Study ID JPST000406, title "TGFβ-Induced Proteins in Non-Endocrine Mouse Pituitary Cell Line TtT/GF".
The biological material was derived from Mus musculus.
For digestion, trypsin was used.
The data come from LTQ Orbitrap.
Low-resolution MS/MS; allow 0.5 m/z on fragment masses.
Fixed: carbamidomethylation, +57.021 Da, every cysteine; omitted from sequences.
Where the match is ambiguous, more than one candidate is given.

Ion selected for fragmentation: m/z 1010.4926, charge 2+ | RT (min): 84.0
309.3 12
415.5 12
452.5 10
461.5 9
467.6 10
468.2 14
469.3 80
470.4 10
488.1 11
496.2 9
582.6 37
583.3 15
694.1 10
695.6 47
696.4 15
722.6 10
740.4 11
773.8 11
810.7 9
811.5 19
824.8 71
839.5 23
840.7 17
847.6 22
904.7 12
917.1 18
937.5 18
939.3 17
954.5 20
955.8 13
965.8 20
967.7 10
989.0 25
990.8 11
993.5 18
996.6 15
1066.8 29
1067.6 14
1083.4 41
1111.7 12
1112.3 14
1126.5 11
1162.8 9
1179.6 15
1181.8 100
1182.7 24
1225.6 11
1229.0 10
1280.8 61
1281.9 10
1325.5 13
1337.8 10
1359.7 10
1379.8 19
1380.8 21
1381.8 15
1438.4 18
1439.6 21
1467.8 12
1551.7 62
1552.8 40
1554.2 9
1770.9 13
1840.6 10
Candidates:
#1 YYGGAEVVDEIELLCQR(+6.02) - very strong, 99%
Molecular formula: C82[13C]6H136N22O30S
Theoretical neutral mass: 2018.9715 Da
Explained intensity: 58%
Backbone bonds with an ion: 11 of 16
Protein: Serine hydroxymethyltransferase, mitochondrial (Shmt2, Q9CZN7)
Location: 105-121
Precursor neutral mass: 2018.971 Da
What each peak is:
1181.8  y9+
469.3  y3+
824.8  y6+
1551.7  b14+
1280.8  y10+
695.6  y5+
1083.4  b10+
1552.8  b14+ isotope
582.6  y4+
1066.8  y8+
1182.7  y9+ isotope
839.5  b8+
847.6  y15++
954.5  b9+
1379.8  y11+
937.5  y7+
1067.6  y8+ isotope
1325.5  b12+
309.3  y2+
740.4  b7+
1281.9  y10+ isotope
722.6  b7-H2O+
470.4  y3+ isotope